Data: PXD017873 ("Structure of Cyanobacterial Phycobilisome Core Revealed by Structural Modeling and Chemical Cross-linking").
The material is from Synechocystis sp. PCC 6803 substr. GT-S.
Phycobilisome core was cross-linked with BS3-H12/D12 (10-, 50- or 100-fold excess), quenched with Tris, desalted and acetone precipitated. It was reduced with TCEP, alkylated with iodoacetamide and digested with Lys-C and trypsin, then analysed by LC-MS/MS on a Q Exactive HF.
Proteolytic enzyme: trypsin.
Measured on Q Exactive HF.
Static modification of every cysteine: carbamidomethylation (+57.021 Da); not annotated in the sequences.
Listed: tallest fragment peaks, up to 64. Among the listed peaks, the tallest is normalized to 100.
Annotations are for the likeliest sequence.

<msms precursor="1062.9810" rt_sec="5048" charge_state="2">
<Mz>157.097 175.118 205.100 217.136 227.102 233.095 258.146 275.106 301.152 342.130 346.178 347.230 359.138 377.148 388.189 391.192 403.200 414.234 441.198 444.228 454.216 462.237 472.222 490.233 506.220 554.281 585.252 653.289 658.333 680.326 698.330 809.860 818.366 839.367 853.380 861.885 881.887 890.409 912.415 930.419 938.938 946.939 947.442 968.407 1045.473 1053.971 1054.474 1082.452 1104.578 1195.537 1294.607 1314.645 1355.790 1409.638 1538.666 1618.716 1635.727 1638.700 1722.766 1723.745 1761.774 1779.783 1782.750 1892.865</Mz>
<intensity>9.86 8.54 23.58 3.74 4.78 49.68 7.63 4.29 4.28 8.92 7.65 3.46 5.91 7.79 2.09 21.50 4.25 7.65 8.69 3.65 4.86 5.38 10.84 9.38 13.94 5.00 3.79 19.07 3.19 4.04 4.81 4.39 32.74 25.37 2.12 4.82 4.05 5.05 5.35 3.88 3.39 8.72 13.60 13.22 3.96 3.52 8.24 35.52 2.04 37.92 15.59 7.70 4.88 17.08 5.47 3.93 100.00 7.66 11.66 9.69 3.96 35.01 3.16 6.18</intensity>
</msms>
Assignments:
175.12: y1
205.10: a2
227.10: PE internal
233.10: b2
258.15: IGS internal
342.13: PED internal
346.18: b3
391.19: y3
403.20: b4
441.20: PEDV internal
462.24: a5
472.22: b5-H2O
490.23: b5
506.22: y4
554.28: PEDVL internal
653.29: y5
809.86: y13-NH3^2+
818.37: y13^2+
839.37: y6
861.89: y14^2+
881.89: y15-NH3^2+
912.42: b9-H2O
930.42: b9
946.94: y16^2+
947.44: y16^2+ M+1
968.41: y7
1053.97: parent-H2O^2+
1054.47: parent-NH3^2+
1082.45: y8
1195.54: y9
1294.61: y10
1409.64: y11
1538.67: y12
1618.72: y13-NH3
1635.73: y13
1722.77: y14
1761.77: y15-H2O
1779.78: y15
1892.87: y16
Candidate peptides:
- TMIGSPEDVLNEWFDSER (confidence 99%)
Molecular formula: C92H137N23O33S
Theoretical neutral mass: 2123.9470 Da
Protein match: Pyridine nucleotide-disulfide oxidoreductase domain-containing protein 2 (crtO, Q55808)
Taxon: Synechocystis sp.
Residues whose order the peaks leave open: T1-M2, S16-E17